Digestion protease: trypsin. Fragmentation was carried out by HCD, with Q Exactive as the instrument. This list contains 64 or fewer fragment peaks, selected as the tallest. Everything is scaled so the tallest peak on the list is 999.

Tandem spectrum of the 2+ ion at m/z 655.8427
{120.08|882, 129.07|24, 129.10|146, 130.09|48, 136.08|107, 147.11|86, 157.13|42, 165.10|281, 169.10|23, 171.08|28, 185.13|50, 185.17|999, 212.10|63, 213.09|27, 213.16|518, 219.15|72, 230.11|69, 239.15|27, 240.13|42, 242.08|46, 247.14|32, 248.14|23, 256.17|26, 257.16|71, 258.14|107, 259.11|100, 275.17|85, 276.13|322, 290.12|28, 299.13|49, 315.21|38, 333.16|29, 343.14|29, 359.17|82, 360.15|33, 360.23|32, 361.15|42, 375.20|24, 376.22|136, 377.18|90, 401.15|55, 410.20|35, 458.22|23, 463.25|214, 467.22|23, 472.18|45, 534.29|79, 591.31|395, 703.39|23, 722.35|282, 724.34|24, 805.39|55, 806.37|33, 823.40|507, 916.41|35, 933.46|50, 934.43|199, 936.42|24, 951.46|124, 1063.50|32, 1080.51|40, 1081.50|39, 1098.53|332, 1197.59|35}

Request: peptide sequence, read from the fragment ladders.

The precursor at m/z 655.8427 with charge 2+ has a neutral mass of 1309.671 Da.

From the C-terminus, the y series, with water plus one proton (19.018) as its origin:
y1 147.11: +128.09 = K
y2 275.17: +128.06 = Q
y3 376.22: +101.05 = T
y4 463.25: +87.03 = S
y5 534.29: +71.04 = A
y6 591.31: +57.02 = G
y7 722.35: +131.04 = M
y8 823.40: +101.05 = T
y9 951.46: +128.06 = Q
y10 1098.53: +147.07 = F
y11 1197.59: +99.06 = V
Last y ion to MH+: 113.09 = L/I

Start at 1.007 (a proton) and follow the b series from the N-terminus:
b2 213.16: +212.15 = a gap, perhaps L/I + V
b3 360.23: +147.07 = F

Matched peptide: IVFQTMGASTQK. Calculated mass: 1309.670 Da. The steps do not tell L from I, so the letters chosen there are not shown by the ladders.

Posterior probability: 0.99
Assigned peaks: {"imm F": 120.08, "int GA": 129.07, "y1-H2O": 129.10, "y1-NH3": 130.09, "y1": 147.11, "a2": 185.17, "int QT-H2O": 212.10, "b2": 213.16, "int VF-CO": 219.15, "int QT": 230.11, "int VF": 247.14, "int FQ-CO": 248.14, "y2-H2O": 257.16, "y2-NH3": 258.14, "y2": 275.17, "int FQ": 276.13, "int TMG": 290.12, "int QTM-H2O": 343.14, "int FQT-H2O": 359.17, "b3": 360.23, "int QTM": 361.15, "int VFQ": 375.20, "y3": 376.22, "int FQT": 377.18, "y4": 463.25, "y9-H2O++": 467.22, "y5": 534.29, "y6": 591.31, "y7": 722.35, "y8-H2O": 805.39, "y8-NH3": 806.37, "y8": 823.40, "y9-H2O": 933.46, "y9-NH3": 934.43, "y9": 951.46, "y10-H2O": 1080.51, "y10-NH3": 1081.50, "y10": 1098.53, "y11": 1197.59}